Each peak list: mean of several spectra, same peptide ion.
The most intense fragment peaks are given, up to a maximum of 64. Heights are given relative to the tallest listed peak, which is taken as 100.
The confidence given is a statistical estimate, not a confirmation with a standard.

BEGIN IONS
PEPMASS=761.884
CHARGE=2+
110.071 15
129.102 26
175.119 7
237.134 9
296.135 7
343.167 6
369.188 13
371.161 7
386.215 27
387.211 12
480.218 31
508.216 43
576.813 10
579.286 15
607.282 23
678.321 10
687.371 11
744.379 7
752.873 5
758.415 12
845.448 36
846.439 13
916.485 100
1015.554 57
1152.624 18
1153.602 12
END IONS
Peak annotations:
  175.119 y1 +R
  386.215 y3 +PN
  758.415 y7
  845.448 y8 +S
  916.485 y9 +A
  1015.554 y10 +V
  1152.624 y11 +H
  576.813 y11²⁺
  371.161 b4
  508.216 b5 +H
  607.282 b6 +V
  678.321 b7 +A
  369.188 y3-NH3
  343.167 a4
  480.218 a5
  579.286 a6
  752.873 precursor-H2O²⁺
  237.134 internal HV
  296.135 internal SAH
  110.071 immonium H
  846.439 y8 iso1
What it could be: {"PDSAHVASASTIPNR": 0.99}
Calculated mass: 1521.7536 Da
Explained intensity: 87%
From protein: Uncharacterized lipoprotein YbjP (ybjP, P75818)
Location: 100-114

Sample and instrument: Origin (species): Escherichia coli. Ions fragmented via HCD.